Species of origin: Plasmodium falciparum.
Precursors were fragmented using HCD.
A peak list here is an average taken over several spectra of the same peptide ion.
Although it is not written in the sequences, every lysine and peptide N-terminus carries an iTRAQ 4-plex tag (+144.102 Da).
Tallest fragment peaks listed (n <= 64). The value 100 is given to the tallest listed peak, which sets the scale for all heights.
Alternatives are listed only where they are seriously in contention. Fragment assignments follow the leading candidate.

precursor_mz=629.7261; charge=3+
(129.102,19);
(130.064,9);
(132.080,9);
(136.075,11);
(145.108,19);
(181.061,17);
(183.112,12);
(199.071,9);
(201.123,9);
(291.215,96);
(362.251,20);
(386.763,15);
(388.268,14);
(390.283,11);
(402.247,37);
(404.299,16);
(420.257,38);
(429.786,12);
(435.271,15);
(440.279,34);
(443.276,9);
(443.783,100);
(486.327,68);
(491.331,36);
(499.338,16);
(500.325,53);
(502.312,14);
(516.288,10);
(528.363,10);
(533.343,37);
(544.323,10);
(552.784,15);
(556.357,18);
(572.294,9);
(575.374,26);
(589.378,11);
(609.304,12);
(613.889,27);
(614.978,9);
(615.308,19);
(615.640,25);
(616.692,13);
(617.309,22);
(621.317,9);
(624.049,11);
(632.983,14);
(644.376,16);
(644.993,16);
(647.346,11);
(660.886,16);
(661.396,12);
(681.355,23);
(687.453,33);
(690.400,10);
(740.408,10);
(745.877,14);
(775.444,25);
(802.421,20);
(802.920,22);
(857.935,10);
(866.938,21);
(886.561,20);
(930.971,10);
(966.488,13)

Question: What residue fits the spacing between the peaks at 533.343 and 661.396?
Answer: The gap comes to 128.053. The residue that fits is glutamine (Q), residue mass 128.059.

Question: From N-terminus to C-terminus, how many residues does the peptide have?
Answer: Its length is 12 residues.

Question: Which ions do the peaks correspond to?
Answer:
m/z 291.215: y1 +K
m/z 420.257: y2 +E
m/z 533.343: y3 +I
m/z 661.396: y4 +Q
m/z 775.444: y5 +N
m/z 386.763: b4(2+)
m/z 886.561: b5 +N
m/z 443.783: b5(2+)
m/z 500.325: b6(2+) +L
m/z 613.889: b8(2+) +LN
m/z 402.247: y2-H2O
m/z 644.376: y4-NH3
m/z 435.271: b5-NH3(2+)
m/z 624.049: parent-NH3(3+)
m/z 145.108: cleaved tag

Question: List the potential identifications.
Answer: IKLENLLNQIEK
ID confidence: near certain, 99%
Other possibilities: n/a

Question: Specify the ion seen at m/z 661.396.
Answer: That peak, m/z 661.396, is y4: the last 4 residues (QIEK), charge 1+.

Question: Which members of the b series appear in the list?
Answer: b4, b5, b6 and b8.

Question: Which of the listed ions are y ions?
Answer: y1, y2, y3, y4 and y5.